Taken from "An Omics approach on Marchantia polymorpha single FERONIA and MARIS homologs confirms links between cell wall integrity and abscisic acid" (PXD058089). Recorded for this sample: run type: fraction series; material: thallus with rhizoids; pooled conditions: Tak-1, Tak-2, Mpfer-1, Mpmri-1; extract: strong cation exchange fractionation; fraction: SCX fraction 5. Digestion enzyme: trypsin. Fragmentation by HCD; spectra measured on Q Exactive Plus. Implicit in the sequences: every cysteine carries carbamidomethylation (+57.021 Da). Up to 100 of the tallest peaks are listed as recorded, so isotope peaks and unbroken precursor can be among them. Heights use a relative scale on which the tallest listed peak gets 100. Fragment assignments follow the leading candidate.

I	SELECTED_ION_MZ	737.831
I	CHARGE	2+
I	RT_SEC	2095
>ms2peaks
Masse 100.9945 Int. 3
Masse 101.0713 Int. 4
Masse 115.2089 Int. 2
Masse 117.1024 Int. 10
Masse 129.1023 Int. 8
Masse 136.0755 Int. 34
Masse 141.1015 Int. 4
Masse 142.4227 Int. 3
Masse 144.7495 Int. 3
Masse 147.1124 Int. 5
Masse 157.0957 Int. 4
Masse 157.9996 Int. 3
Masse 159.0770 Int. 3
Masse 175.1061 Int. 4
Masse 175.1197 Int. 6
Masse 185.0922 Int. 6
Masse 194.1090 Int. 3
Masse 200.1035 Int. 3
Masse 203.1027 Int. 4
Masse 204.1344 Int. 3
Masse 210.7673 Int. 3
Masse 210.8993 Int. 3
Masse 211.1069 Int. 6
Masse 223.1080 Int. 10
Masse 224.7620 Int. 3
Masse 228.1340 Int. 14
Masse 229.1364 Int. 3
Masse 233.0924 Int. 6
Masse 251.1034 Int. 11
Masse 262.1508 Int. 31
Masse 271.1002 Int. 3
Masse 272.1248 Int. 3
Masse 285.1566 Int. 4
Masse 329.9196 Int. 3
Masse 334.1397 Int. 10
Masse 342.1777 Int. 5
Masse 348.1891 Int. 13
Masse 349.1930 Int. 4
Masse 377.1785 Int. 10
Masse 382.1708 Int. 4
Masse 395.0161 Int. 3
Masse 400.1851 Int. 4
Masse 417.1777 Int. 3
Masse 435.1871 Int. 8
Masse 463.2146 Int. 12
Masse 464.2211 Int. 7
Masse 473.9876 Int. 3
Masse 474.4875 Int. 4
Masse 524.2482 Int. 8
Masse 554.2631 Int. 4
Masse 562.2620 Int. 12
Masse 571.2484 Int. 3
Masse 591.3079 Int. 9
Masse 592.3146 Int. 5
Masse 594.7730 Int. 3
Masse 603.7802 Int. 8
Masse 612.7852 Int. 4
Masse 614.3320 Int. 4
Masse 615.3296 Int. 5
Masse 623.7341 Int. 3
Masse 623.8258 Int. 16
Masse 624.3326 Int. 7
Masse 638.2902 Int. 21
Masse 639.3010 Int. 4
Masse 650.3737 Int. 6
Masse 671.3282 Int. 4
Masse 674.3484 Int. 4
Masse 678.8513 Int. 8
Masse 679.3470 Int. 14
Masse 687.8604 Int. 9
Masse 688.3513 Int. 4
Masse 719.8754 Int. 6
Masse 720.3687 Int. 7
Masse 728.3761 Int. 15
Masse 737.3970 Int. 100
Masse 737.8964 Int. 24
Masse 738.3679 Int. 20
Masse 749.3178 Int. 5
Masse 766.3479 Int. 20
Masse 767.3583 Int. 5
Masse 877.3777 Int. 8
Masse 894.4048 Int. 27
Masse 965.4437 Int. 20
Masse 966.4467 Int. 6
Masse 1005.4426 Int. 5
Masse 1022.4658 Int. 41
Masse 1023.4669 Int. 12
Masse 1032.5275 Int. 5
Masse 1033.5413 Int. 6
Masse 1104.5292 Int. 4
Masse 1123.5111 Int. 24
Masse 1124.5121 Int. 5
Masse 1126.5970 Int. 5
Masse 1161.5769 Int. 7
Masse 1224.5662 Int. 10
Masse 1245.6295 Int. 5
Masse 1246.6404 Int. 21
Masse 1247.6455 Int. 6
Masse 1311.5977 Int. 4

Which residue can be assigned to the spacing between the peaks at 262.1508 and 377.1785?
The interval measures 115.0277 and matches aspartate (D), residue mass 115.0269.

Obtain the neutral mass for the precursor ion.
M = (m/z − 1.00728) × 2 = 1473.647 Da.

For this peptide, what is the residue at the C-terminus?
R, arginine.

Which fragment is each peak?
{"175.1197": "y1", "262.1508": "y2", "377.1785": "y3", "524.2482": "y4", "638.2902": "y5", "766.3479": "y6", "894.4048": "y7", "965.4437": "y8", "1022.4658": "y9", "1123.5111": "y10", "562.2620": "y10^2", "1224.5662": "y11", "612.7852": "y11^2", "1311.5977": "y12", "251.1034": "b2", "749.3178": "y6-NH3", "877.3777": "y7-NH3", "1005.4426": "y9-NH3", "603.7802": "y11-H2O^2", "233.0924": "b2-H2O", "334.1397": "b3-H2O", "435.1871": "b4-H2O", "223.1080": "a2", "159.0770": "internal TG", "175.1061": "internal TT-CO", "185.0922": "internal TT-H2O", "200.1035": "internal AQ", "203.1027": "internal TT", "101.0713": "immonium Q", "136.0755": "immonium Y", "767.3583": "y6 13C", "966.4467": "y8 13C", "1023.4669": "y9 13C", "1124.5121": "y10 13C"}

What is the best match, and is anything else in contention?
  YSTTGAQQNFDSR: very high

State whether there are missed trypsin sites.
Missed cleavages: none.

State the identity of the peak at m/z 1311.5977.
The annotation at m/z 1311.5977 is y12, which stands for the last 12 residues (STTGAQQNFDSR), charge 1+.

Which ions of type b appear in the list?
b2.

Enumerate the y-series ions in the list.
y1, y2, y3, y4, y5, y6, y7, y8, y9, y10, y11 and y12.